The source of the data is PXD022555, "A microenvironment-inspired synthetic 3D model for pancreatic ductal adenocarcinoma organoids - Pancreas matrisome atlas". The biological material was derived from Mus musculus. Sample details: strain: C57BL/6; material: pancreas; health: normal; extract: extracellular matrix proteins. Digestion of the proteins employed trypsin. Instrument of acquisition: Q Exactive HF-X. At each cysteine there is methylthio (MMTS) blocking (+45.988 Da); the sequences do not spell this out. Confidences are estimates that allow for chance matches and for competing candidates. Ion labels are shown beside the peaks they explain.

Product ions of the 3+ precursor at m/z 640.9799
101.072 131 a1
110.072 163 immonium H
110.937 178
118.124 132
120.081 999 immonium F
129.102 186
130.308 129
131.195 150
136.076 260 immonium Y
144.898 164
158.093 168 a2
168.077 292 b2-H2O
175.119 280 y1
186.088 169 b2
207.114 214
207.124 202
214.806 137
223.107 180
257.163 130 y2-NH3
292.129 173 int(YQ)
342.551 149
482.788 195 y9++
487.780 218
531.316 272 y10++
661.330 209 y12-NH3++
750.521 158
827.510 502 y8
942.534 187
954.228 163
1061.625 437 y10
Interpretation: QGFSYQCPHGQVVVAVR [fairly high]
Elemental formula: C84H129N25O23S2
Error: +2.3 ppm
Bonds covered: 5 of 16
Precursor neutral mass: 1919.918 Da
Residues whose order the peaks leave open: Q1-G2, F3-C7, G10-V16